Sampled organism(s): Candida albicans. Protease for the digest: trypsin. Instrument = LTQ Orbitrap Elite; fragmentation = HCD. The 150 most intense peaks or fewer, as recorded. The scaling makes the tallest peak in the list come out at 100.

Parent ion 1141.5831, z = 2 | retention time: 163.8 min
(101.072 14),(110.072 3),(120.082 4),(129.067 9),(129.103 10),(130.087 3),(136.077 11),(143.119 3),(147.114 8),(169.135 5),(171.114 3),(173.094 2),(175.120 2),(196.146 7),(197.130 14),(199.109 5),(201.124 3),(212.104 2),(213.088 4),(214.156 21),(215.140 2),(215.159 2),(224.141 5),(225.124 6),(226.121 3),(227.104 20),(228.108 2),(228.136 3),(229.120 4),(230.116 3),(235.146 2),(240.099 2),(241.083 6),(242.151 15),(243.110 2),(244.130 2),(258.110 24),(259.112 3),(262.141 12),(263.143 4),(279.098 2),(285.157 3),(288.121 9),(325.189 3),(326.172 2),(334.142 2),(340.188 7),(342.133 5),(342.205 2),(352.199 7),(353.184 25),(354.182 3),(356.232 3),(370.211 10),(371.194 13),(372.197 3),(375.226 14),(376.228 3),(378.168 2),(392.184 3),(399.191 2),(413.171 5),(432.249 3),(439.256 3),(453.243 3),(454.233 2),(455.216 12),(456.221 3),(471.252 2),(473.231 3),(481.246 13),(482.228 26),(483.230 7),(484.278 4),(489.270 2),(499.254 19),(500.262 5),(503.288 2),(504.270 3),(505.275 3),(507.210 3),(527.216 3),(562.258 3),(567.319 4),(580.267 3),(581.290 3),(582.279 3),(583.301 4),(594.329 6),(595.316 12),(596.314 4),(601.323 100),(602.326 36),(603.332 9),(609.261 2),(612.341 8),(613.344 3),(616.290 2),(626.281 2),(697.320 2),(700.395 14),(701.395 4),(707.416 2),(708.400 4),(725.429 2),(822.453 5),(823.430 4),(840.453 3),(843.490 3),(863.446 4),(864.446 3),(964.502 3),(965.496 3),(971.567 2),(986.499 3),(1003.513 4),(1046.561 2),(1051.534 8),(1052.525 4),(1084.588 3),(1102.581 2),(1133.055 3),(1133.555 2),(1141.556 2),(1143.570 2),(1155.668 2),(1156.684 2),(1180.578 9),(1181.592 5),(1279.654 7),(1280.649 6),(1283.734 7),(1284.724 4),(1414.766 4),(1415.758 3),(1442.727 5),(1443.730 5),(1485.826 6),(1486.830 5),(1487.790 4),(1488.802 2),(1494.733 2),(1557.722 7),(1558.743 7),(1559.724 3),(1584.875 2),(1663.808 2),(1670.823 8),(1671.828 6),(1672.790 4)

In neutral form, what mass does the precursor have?
Evaluating 2 × (m/z − 1.00728) gives 2281.152 Da.

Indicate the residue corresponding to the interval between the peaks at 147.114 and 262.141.
It works out to 115.027, which fits aspartate (D) (residue mass 115.027).

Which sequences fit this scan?
QIQEILDYVESTYVPEIDK (confident, 99%)

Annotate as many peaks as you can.
101.072	a1
129.103	y1-H2O
130.087	y1-NH3
136.077	immonium Y
147.114	y1
169.135	internal-VP-CO
197.130	internal-VP
199.109	internal-PE-CO
201.124	internal-LD-CO
214.156	a2
215.159	a2 13C
224.141	b2-H2O
225.124	b2-NH3
227.104	internal-PE
228.108	internal-PE 13C
229.120	internal-LD
230.116	internal-QE-CO
235.146	internal-YV-CO
240.099	internal-QE-H2O
242.151	b2
244.130	y2-H2O
258.110	internal-QE
259.112	internal-QE 13C
262.141	y2
263.143	internal-YV
279.098	internal-DY
326.172	internal-VPE
340.188	internal-PEI
342.205	internal-ILD
352.199	b3-H2O
353.184	b3-NH3
370.211	b3
371.194	internal-IQE
372.197	internal-IQE 13C
375.226	y3
376.228	y3 13C
378.168	internal-DYV
392.184	internal-LDY
439.256	internal-VPEI
455.216	internal-PEID
456.221	internal-PEID 13C
481.246	b4-H2O
482.228	b4-NH3
483.230	b4-NH3 13C
484.278	internal-IQEI
499.254	b4
500.262	b4 13C
504.270	y4
507.210	internal-DYVE
582.279	y10-NH3++
594.329	b5-H2O
595.316	b5-NH3
596.314	b5-NH3 13C
601.323	y5
602.326	y5 13C
603.332	y5 13C2
612.341	b5
613.344	b5 13C
700.395	y6
701.395	y6 13C
707.416	b6-H2O
708.400	b6-NH3
725.429	b6
822.453	b7-H2O
823.430	b7-NH3
840.453	b7
863.446	y7
864.446	y7 13C
964.502	y8
986.499	b8-NH3
1003.513	b8
1051.534	y9
1084.588	b9-H2O
1102.581	b9
1133.055	precursor-NH3++
1133.555	precursor-NH3++ 13C
1180.578	y10
1279.654	y11
1280.649	y11 13C
1442.727	y12
1443.730	y12 13C
1557.722	y13
1663.808	b14-H2O
1670.823	y14
1671.828	y14 13C

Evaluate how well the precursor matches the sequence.
From the calculated m/z, 1141.5756, an error of +6.6 ppm follows.

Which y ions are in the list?
y1, y2, y3, y4, y5, y6, y7, y8, y9, y10, y11, y12, y13 and y14.